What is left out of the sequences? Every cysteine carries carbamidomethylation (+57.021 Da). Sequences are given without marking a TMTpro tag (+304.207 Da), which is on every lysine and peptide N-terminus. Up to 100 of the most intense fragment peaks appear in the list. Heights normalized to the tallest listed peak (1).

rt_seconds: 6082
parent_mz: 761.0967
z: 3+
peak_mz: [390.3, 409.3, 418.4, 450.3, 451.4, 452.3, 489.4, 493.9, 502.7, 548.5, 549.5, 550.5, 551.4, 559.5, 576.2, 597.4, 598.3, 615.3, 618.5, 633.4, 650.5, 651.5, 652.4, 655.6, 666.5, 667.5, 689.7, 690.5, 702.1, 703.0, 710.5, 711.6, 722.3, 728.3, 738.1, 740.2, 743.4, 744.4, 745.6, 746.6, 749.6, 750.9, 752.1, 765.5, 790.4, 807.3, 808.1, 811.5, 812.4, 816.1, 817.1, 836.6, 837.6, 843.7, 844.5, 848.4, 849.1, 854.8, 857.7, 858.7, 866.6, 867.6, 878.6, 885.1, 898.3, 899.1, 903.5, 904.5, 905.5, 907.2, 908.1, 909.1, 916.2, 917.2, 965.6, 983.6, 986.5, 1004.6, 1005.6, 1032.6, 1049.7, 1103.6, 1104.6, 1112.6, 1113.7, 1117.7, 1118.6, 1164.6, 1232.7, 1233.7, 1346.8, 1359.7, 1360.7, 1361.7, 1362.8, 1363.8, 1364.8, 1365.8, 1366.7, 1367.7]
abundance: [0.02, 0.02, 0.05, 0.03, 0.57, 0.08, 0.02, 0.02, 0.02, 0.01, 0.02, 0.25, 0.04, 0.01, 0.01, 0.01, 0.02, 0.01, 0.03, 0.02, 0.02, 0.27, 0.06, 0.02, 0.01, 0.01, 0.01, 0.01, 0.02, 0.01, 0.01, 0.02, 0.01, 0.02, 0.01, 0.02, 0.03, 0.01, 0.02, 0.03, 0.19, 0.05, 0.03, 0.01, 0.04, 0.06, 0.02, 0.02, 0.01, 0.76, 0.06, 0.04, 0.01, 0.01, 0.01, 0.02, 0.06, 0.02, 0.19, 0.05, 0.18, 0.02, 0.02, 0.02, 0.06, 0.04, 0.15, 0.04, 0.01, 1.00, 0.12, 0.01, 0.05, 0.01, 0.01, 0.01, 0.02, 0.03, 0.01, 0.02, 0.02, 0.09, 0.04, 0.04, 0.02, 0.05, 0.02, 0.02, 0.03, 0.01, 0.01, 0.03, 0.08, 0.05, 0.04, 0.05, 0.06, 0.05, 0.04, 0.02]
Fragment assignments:
451.4	y1
452.3	y1 13C
550.5	y2
551.4	y2 13C
633.4	y3-H2O
651.5	y3
652.4	y3 13C
790.4	b4
816.1	b12^2
857.7	b13-H2O^2
866.6	b13^2
878.6	y5
903.5	b5
904.5	b5 13C
907.2	b14-H2O^2
916.2	b14^2
1004.6	b6
1005.6	b6 13C
1117.7	b7
1118.6	b7 13C
1164.6	y8
1232.7	b8
1233.7	b8 13C
What it could be:
#1 PDCIITLDGNNLTVK: 0.99
PTMs: only the fixed ones
Elemental formula: C87[13C]14H171N21[15N]4O31S
Precursor error: +1.7 ppm
Species: Rattus norvegicus
Observed mass: 2280.268 Da
Order not fixed by the main ion series: P1-I4, G9-N10, N11-L12

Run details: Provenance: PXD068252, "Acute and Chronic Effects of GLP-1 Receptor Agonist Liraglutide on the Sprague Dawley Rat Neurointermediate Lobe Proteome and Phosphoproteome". Sample origin: Rattus norvegicus. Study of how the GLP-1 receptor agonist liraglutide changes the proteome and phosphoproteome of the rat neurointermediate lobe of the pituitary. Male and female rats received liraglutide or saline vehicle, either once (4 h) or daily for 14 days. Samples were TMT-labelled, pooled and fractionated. Trypsin digestion, TMTpro 16-plex labelling, high pH reversed-phase fractionation (20 fractions), optional TiO2/FeNTA phosphopeptide enrichment, nano-LC-MS/MS on Orbitrap Fusion Lumos. Protein digestion was performed with trypsin. Mass spectrometer Orbitrap Fusion Lumos, fragmentation CID. Fragment m/z values are accurate only to about 0.5.